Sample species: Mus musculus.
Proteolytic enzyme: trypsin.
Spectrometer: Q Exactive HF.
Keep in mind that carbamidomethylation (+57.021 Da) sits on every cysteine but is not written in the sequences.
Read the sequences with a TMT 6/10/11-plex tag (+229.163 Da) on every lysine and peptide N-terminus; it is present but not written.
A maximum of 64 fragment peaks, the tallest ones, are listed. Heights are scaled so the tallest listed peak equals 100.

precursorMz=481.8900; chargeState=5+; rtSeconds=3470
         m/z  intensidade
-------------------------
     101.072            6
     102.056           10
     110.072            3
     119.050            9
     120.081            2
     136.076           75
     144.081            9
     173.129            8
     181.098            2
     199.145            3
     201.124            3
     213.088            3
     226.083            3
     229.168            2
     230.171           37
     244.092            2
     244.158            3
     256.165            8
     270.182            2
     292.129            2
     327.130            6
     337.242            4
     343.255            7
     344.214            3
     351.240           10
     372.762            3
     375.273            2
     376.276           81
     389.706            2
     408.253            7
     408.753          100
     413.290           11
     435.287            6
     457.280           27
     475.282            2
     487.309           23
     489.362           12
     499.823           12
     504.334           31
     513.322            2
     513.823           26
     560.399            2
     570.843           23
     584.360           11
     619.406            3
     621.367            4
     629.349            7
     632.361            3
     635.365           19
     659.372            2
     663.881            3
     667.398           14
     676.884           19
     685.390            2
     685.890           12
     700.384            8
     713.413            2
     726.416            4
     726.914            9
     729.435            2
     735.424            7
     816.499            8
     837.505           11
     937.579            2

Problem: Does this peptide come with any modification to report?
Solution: No modifications to list.

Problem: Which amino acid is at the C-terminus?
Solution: K, lysine.

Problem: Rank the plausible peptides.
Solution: NKDPLNETVVGLYQK
How sure: secure, 99%

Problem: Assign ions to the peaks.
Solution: Imm-Q = 101.072, Imm-E = 102.056, Imm-Y = 136.076, int. TV-28 = 173.129, int. VV = 199.145, int. TV = 201.124, int. DP = 213.088, int. NE-18 = 226.083, whole tag = 230.171, int. NE = 244.092, y2-17(2+) = 244.158, int. VVG = 256.165, int. VGL = 270.182, int. YQ = 292.129, b1 = 344.214, b2(2+) = 351.240, y1 = 376.276, b3(2+) = 408.753, b4(2+) = 457.280, y2-17 = 487.309, y2 = 504.334, b5(2+) = 513.823, b6(2+) = 570.843, b7(2+) = 635.365, y3 = 667.398, b8-18(2+) = 676.884, b8(2+) = 685.890, b9-18(2+) = 726.416, b9-17(2+) = 726.914, b9(2+) = 735.424, b3 = 816.499, y5 = 837.505

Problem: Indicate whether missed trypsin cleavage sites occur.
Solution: missed=1; after K2.